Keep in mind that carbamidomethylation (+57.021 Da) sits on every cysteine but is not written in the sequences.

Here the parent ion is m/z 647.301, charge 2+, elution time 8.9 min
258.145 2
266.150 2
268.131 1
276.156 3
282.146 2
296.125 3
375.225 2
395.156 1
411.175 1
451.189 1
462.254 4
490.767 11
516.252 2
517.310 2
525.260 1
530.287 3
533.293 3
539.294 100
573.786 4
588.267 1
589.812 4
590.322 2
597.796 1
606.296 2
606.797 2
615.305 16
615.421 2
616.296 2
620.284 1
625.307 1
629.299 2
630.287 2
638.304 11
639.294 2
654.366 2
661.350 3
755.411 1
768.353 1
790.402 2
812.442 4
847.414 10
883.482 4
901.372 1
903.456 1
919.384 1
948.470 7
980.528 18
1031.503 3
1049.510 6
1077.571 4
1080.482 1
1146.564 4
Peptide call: M[Oxidation]PTTGEQASVEK, 99%
PTMs: oxidation on M1
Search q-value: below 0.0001
Protein's organism: Myxococcus xanthus
Observed mass: 1292.587 Da
Residues whose order the peaks leave open: E11-K12
Fragment annotation: 276.156: y2, 375.225: y3, 462.254: y4, 533.293: y5, 661.350: y6, 790.402: y7, 847.414: y8, 948.470: y9, 1049.510: y10, 525.260: y10++, 1146.564: y11, 573.786: y11++, 919.384: b9, 258.145: y2-H2O, 1031.503: y10-H2O, 516.252: y10-H2O++, 282.146: b3-CH4SO, 768.353: b8-CH4SO, 901.372: b9-H2O, 615.305: p-CH4SO++, 638.304: p-H2O++
Likely also present: DTPPAGTHATAVR (2+), giving 517.310: y5, 654.366: y6, 755.411: y7, 812.442: y8, 980.528: y10

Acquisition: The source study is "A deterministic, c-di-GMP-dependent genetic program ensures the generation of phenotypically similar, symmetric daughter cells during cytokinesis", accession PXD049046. The biological source of the sample is Myxococcus xanthus. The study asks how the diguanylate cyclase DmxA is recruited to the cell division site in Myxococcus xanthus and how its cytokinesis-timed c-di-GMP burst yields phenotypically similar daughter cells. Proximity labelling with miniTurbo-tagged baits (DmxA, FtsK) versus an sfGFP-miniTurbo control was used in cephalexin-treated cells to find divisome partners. The sample: material: cells; treatment: biotin 100 µM and cephalexin 35 µg/ml; time: 4 h; medium: 1% CTT liquid medium; extract: streptavidin enrichment of biotinylated proteins, on-bead tryptic digest. The sample was digested using trypsin. Note that the data were acquired on Orbitrap Exploris 480 with HCD fragmentation.